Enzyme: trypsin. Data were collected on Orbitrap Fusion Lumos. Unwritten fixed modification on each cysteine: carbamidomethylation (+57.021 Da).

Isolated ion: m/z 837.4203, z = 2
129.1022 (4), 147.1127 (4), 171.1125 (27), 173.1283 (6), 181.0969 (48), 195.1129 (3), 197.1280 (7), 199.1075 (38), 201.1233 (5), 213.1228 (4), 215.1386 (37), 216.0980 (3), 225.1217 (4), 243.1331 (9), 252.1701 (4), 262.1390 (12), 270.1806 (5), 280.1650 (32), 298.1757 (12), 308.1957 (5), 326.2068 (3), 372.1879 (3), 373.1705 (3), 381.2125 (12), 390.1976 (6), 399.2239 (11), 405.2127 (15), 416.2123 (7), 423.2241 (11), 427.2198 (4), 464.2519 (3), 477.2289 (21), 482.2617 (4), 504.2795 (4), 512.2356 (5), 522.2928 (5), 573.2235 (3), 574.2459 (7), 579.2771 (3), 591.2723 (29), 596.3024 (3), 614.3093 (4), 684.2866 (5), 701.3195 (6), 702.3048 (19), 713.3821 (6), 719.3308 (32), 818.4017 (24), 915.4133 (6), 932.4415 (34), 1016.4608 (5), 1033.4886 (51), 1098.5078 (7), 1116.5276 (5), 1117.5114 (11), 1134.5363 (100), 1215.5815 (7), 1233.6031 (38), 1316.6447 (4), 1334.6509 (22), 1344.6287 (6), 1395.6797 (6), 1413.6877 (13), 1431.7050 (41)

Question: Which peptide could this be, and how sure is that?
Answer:
* ELPTVTTNVQNSQDK (firm)

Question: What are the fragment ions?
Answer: 129.10: y1-H2O+, 147.11: y1+, 171.11: int PT-CO, 173.13: int TV-CO, 181.10: int PT-H2O, 199.11: int PT, 201.12: int TV, 215.14: a2+, 216.10: int TN, 225.12: b2-H2O+, 243.13: b2+, 262.14: y2+, 280.17: int PTV-H2O, 298.18: int PTV, 372.19: y3-H2O+, 373.17: y3-NH3+, 390.20: y3+, 399.22: int PTVT, 416.21: int VTTN, 423.22: b4-H2O+, 477.23: y4+, 522.29: b5-H2O+, 574.25: y5-NH3+, 591.27: y5+, 614.31: int PTVTTN, 701.32: y6-H2O+, 702.30: y6-NH3+, 719.33: y6+, 818.40: y7+, 915.41: y8-NH3+, 932.44: y8+, 1016.46: y9-NH3+, 1033.49: y9+, 1116.53: y10-H2O+, 1117.51: y10-NH3+, 1134.54: y10+, 1233.60: y11+, 1316.64: y12-H2O+, 1334.65: y12+, 1395.68: b13-NH3+, 1413.69: y13-H2O+, 1431.71: y13+

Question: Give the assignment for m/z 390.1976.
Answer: m/z 390.1976 is identified as y3+, representing the last 3 residues (QDK), charge 1+.

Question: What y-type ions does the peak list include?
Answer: y1, y2, y3, y4, y5, y6, y7, y8, y9, y10, y11, y12 and y13.

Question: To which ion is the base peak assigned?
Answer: Ion: y10+. m/z: 1134.5363. Corresponds to the last 10 residues (TTNVQNSQDK), charge 1+.